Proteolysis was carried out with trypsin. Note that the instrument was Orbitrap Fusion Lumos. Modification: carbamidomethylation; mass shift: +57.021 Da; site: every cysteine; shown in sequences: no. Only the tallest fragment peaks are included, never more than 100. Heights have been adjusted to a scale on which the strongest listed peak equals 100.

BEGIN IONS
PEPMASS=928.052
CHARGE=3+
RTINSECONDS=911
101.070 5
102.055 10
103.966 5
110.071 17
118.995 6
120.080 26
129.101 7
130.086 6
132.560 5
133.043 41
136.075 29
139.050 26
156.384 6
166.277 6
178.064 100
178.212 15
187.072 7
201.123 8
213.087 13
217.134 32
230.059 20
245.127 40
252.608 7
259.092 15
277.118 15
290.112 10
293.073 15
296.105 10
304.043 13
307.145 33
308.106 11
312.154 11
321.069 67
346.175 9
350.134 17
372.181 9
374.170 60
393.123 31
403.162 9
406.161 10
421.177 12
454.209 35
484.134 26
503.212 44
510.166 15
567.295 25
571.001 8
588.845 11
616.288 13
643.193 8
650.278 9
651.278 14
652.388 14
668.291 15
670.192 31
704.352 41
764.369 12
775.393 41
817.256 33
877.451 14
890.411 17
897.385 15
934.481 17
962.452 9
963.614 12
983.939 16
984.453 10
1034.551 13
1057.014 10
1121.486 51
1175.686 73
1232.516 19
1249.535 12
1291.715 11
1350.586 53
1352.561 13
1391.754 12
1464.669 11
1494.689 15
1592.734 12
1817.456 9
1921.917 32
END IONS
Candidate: CCYGEFPFEELTQCADAHLFCK - 99%
PTMs: only the fixed ones; Calculated mass: 2781.1332 Da; Matched intensity: 49%
Ion assignments: 307.145 y2, 454.209 y3, 567.295 y4, 704.352 y5, 775.393 y6, 890.411 y7, 1121.486 y9, 1249.535 y10, 1350.586 y11, 1592.734 y13, 321.069 b2, 484.134 b3, 670.192 b5, 817.256 b6, 129.101 y1-H2O, 130.086 y1-NH3, 290.112 y2-NH3, 1232.516 y10-NH3, 133.043 a1, 293.073 a2, 350.134 internal YGE, 374.170 internal EFP, 406.161 internal FEE, 503.212 internal PFEE, 510.166 internal CYGE, 101.070 immonium Q, 102.055 immonium E, 110.071 immonium H, 120.080 immonium F, 136.075 immonium Y